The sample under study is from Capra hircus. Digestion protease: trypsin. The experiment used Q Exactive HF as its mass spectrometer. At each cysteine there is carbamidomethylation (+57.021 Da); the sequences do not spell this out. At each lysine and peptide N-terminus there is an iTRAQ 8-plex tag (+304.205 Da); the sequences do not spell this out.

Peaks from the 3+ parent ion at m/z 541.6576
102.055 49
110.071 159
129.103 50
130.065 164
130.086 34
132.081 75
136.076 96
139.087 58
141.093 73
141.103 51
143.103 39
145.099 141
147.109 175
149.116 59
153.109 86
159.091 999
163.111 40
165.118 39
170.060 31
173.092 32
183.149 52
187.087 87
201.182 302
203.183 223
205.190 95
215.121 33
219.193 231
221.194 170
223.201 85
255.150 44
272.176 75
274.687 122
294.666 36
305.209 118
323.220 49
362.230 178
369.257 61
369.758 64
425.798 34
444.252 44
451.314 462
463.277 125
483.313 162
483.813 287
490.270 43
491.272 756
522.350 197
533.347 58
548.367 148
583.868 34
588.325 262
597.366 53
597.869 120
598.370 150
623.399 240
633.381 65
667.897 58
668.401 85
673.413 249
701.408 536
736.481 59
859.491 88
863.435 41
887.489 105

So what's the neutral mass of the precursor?
1621.951 Da, where the mass equals 3 times (m/z − 1.00728).

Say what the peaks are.
102.055: imm(E), 159.091: imm(W), 173.092: internal-TA, 305.209: intact tag, 362.230: b1, 451.314: y1, 463.277: a2, 491.272: b2, 522.350: y2, 588.325: b3, 623.399: y3, 673.413: a4, 701.408: b4, 736.481: y4, 859.491: a5, 887.489: b5

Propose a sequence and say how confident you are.
GEPIWLTAK
Estimated probability: 99%

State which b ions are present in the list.
b1, b2, b3, b4 and b5.